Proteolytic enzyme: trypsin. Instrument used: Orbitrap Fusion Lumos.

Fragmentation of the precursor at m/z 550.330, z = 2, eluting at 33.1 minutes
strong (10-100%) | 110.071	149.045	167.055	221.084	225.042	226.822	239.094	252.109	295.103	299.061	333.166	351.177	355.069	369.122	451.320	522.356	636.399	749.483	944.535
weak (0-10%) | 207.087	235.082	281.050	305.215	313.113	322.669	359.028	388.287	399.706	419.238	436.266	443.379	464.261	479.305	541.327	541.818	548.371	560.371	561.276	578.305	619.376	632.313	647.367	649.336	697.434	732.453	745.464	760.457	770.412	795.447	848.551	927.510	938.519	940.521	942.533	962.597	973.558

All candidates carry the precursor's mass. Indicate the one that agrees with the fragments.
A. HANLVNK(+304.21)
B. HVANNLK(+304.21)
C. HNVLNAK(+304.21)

HNVLNAK(+304.21), labeled C. Matches among the b and y ions: 3 for A, 3 for B and 11 for C.

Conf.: 0.99
Fragment annotation:
m/z 110.071: Imm-H
m/z 235.082: b2-NH3+
m/z 252.109: b2+
m/z 305.215: tag ion
m/z 333.166: b3-H2O+
m/z 351.177: b3+
m/z 436.266: a4+
m/z 451.320: y1+
m/z 464.261: b4+
m/z 522.356: y2+
m/z 541.327: p-H2O++
m/z 541.818: p-NH3++
m/z 561.276: b5-NH3+
m/z 578.305: b5+
m/z 619.376: y3-NH3+
m/z 632.313: b6-NH3+
m/z 636.399: y3+
m/z 649.336: b6+
m/z 732.453: y4-NH3+
m/z 749.483: y4+
m/z 848.551: y5+
m/z 962.597: y6+